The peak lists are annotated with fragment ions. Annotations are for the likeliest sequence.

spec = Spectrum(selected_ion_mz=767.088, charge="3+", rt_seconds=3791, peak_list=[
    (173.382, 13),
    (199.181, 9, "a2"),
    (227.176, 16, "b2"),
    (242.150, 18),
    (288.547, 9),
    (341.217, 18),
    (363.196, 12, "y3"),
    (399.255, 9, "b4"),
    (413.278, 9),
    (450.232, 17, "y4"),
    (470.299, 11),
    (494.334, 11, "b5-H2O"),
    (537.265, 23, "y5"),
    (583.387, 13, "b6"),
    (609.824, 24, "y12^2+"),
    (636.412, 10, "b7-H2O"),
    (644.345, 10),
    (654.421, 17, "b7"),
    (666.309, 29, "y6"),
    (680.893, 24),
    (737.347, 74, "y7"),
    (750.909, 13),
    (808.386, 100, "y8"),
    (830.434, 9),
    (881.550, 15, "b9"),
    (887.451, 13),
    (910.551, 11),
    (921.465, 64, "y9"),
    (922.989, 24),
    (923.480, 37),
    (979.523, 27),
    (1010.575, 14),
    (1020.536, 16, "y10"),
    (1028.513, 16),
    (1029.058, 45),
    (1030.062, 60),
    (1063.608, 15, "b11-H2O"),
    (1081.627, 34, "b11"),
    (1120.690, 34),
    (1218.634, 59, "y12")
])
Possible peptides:
* LLATLAALNEAPTVIAAESSTSR, confident
Mods: none; Elemental formula: C99H171N27O35; Cleavages seen: 14 of 22; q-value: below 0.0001; Protein match: Leucine-binding protein domain-containing protein (FEAC_01550, A0A0D8FY18); Protein positions: 236-258; Protein's organism: Ferrimicrobium acidiphilum; Neutral mass: 2298.242 Da; Residues the ladder does not order: A3-T4, L5-A6, L8-N9, E10-A11, P12-T13, T21-R23

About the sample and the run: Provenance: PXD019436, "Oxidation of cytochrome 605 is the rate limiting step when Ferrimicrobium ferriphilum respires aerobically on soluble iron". Origin (species): Ferrimicrobium acidiphilum DSM 19497. Sample details: strain: DSM 19497; material: cells. Peptides were generated by digestion with trypsin. Mass spectrometer: Orbitrap Fusion. Fragmentation method: HCD.